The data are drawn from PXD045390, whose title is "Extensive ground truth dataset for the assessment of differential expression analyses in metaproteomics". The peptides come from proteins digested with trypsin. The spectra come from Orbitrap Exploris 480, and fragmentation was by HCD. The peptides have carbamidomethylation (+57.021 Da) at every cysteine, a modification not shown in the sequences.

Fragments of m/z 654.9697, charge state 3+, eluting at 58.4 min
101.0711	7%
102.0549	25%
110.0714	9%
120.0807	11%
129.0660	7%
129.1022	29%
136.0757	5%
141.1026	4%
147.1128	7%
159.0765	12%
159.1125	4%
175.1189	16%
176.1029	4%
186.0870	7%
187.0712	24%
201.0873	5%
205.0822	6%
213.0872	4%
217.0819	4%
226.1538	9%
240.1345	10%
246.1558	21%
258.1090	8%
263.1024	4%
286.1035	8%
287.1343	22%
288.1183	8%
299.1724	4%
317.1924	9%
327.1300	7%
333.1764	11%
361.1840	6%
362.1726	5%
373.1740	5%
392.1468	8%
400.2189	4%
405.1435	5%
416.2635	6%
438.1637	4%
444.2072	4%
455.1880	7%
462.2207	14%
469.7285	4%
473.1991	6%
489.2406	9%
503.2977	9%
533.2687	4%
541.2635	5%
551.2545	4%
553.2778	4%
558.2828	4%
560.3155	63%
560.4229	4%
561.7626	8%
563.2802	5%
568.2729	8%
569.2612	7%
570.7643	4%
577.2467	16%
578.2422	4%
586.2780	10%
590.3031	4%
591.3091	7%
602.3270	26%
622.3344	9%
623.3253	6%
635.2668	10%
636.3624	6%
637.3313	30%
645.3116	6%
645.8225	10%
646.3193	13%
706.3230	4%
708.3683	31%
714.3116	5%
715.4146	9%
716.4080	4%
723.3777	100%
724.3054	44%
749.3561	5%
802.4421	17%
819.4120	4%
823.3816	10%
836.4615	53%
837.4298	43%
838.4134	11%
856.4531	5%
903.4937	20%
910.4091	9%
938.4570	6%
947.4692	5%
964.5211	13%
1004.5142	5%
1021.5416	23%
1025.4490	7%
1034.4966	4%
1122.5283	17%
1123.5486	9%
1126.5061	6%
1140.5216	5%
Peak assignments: 724.3054 = y6; 708.3683 = b8; 637.3313 = b7; 102.0549 = Imm-E; 187.0712 = y2-H2O; 577.2467 = y5; 462.2207 = y4; 333.1764 = y3; 120.0807 = Imm-F; 823.3816 = y7; 910.4091 = y8; 392.1468 = internal-FDE; 561.7626 = b12-H2O(2+); 1025.4490 = y9; 1126.5061 = y10; 938.4570 = b10; 205.0822 = y2; 362.1726 = internal-VFD; 1140.5216 = b12; 373.1740 = internal-DEK; 819.4120 = b9-H2O; 570.7643 = b12(2+); 444.2072 = y4-H2O; 469.7285 = b10(2+)
Peptide: GGPKPAEAETN(+0.98)SVFDEKDA
Chance of being right: 98%
Modifications: deamidation on N11
Calculated mass: 1961.8854 Da
Matched intensity: 25%